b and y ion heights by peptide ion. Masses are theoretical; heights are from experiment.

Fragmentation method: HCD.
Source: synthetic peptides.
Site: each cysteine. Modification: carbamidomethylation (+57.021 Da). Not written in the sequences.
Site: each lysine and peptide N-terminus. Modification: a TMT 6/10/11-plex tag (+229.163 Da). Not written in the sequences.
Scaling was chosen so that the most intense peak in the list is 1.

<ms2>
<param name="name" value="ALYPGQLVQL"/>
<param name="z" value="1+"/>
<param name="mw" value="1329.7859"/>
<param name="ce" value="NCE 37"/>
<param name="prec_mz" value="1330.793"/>
<Mz>1071.6400 972.5716 859.4875 754.4457 731.4290 674.4075 577.3547 414.2914 301.2073 260.1605</Mz>
<int>0.020 0.080 0.210 0.030 0.090 0.010 0.690 1.000 0.670 0.010</int>
<label>"b8" "b7" "b6" "y7" "b5" "b4" "b3" "b2" "b1" "y2"</label>
</ms2>

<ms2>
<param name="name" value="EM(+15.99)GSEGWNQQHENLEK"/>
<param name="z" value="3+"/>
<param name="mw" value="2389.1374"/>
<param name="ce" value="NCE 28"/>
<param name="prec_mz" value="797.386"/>
<Mz>1392.6051 1264.5465 1136.4880 1022.4451 998.5468 943.4205 886.8784 861.4879 836.3657 829.8569 806.4075 779.3443 765.3357 732.4453 684.8571 618.4024 505.3183 499.7770 376.2757 359.2128</Mz>
<int>0.200 0.100 0.200 0.200 0.500 0.200 0.200 0.900 0.200 0.400 0.200 0.200 0.300 1.000 0.100 0.300 0.600 0.700 0.500 0.200</int>
<label>"b10" "b9" "b8" "b7" "y6" "b14++" "b13++" "y5" "b6" "b12++" "y11++" "b5" "b11++" "y4" "y9++" "y3" "y2" "y6++" "y1" "b1"</label>
</ms2>

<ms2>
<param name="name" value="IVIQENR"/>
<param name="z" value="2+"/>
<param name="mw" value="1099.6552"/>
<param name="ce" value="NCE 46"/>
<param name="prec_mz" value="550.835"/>
<Mz>812.5079 758.4155 683.4653 659.3471 555.4067 546.2631 442.3227 418.2045 343.2543 289.1619 175.1190</Mz>
<int>0.010 0.080 0.060 0.050 0.260 0.050 0.750 0.040 0.650 0.470 1.000</int>
<label>"b5" "y6" "b4" "y5" "b3" "y4" "b2" "y3" "b1" "y2" "y1"</label>
</ms2>

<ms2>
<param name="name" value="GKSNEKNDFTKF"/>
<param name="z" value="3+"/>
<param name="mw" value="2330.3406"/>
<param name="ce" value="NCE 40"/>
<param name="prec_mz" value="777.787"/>
<Mz>1000.5301 974.5671 905.0092 886.4872 854.4853 845.5245 780.9510 771.4603 723.4376 679.3976 666.4161 644.4496 624.3918 523.3442 487.7872 287.1917</Mz>
<int>0.200 0.270 0.160 0.110 0.070 0.080 1.000 0.620 0.190 0.130 0.110 0.150 0.280 0.280 0.070 0.080</int>
<label>"y6" "b5" "b10++" "y5" "b9++" "b4" "b8++" "y4" "b7++" "y7++" "b6++" "b2" "y3" "y2" "b5++" "b1"</label>
</ms2>

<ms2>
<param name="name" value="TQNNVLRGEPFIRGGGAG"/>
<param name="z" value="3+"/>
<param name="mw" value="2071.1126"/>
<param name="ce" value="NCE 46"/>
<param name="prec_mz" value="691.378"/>
<Mz>1241.6799 1017.5112 960.4897 899.5148 871.4583 831.4471 799.9462 786.4307 750.4075 743.4042 734.3944 693.3860 687.3623 669.8700 621.3436 587.3260 573.3194 556.8223 528.3116 474.2419 459.2765 331.2179 261.1194 204.0979 147.0764</Mz>
<int>0.030 0.320 0.070 0.100 0.050 1.000 0.040 0.340 0.040 0.280 0.170 0.040 1.000 0.240 0.600 0.180 0.770 0.060 0.150 0.180 0.530 0.420 0.020 0.070 0.240</int>
<label>"b9" "y11" "y10" "b6" "y17++" "y9" "b12++" "b5" "y15++" "b11++" "y8" "y14++" "b4" "b10++" "b9++" "y7" "b3" "b8++" "b7++" "y6" "b2" "b1" "y4" "y3" "y2"</label>
</ms2>

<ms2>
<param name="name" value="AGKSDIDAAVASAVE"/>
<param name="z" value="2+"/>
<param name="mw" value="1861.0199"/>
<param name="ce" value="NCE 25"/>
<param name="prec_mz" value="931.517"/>
<Mz>1386.7993 1287.7308 1145.6566 945.4888 917.5457 857.9906 808.4564 772.9379 729.4219 717.3777 693.9033 644.3691 608.8505 575.3035 573.3320 476.2351 405.1980 318.1660 247.1288 148.0604</Mz>
<int>0.020 0.010 0.030 0.010 0.050 1.000 0.800 0.520 0.610 0.020 0.550 0.200 0.050 0.020 0.280 0.030 0.030 0.010 0.060 0.010</int>
<label>"b10" "b9" "b7" "y10" "b5" "b14++" "b13++" "b12++" "b11++" "y8" "b10++" "b9++" "b8++" "y6" "b7++" "y5" "y4" "y3" "y2" "y1"</label>
</ms2>

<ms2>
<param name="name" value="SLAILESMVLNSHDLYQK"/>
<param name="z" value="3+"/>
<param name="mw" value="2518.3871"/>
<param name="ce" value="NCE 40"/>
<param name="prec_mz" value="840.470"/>
<Mz>1286.7592 1233.6425 1173.6750 1074.6067 1032.5675 943.5662 895.5087 870.4636 856.5341 780.4817 727.4915 667.3976 614.4075 504.3343 501.3234 430.2863 376.2757 317.2022</Mz>
<int>0.080 0.080 0.170 0.150 0.100 0.560 0.320 0.080 0.320 0.350 0.380 0.370 0.840 0.300 0.570 0.190 1.000 0.210</int>
<label>"b10" "y8" "b9" "b8" "y6" "b7" "y5" "b14++" "b6" "y4" "b5" "y3" "b4" "y2" "b3" "b2" "y1" "b1"</label>
</ms2>

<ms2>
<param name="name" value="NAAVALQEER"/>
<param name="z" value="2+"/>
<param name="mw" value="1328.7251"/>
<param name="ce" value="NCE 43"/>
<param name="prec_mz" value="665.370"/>
<Mz>1026.5781 986.5266 915.4894 897.5355 844.4523 769.4769 745.3839 674.3468 656.3929 585.3558 561.2627 486.2874 433.2041 415.2502 344.2131 304.1616 175.1190</Mz>
<int>0.030 0.140 0.140 0.060 0.110 0.240 0.150 0.070 0.960 0.900 0.090 1.000 0.080 0.540 0.600 0.780 0.960</int>
<label>"b8" "y9" "y8" "b7" "y7" "b6" "y6" "y5" "b5" "b4" "y4" "b3" "y3" "b2" "b1" "y2" "y1"</label>
</ms2>